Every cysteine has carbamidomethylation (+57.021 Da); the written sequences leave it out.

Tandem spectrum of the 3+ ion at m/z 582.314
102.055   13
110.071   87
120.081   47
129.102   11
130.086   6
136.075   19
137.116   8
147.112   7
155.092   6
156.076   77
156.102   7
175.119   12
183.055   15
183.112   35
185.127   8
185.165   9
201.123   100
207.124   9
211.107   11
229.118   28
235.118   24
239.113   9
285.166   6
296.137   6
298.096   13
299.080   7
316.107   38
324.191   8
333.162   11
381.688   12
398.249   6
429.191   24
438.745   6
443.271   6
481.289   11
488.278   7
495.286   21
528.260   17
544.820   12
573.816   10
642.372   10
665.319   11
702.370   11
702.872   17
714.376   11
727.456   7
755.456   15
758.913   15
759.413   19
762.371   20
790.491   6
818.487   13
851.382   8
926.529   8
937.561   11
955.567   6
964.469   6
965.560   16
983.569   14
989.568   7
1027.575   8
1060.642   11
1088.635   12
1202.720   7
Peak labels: 156.08: y1+, 316.11: y2+, 429.19: y3+, 528.26: y4+, 665.32: y5+, 333.16: y5++, 762.37: y6+, 381.69: y6++, 702.37: y12++, 758.91: y13++, 229.12: b2+, 983.57: b9+, 298.10: y2-H2O+, 211.11: b2-H2O+, 324.19: b3-H2O+, 818.49: b8-H2O+, 965.56: b9-H2O+, 102.06: a1+, 201.12: a2+, 955.57: a9+, 185.13: LA internal, 207.12: PH-CO internal, 235.12: PH internal, 285.17: AGR internal, 398.25: LAGR internal, 110.07: imm(H), 120.08: imm(F), 702.87: y12++ isotope, 759.41: y13++ isotope
Possible sequences: {"EVLAGRPLFPHVLCH": "near certain"}
Modified residues: only the fixed ones; Elemental formula: C80H125N23O19S; Calculated monoisotopic mass: 1743.9243 Da; Share of listed intensity explained: 66%; Protein match: Heterogeneous nuclear ribonucleoprotein U (HNRNPU, Q00839); Protein's organism: Homo sapiens

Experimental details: The sample was taken from Homo sapiens. The sample: strain: HEK293; material: cells; extract: total proteome; method: SILAC labelling; fraction: 03. The peptide ions were fragmented by HCD.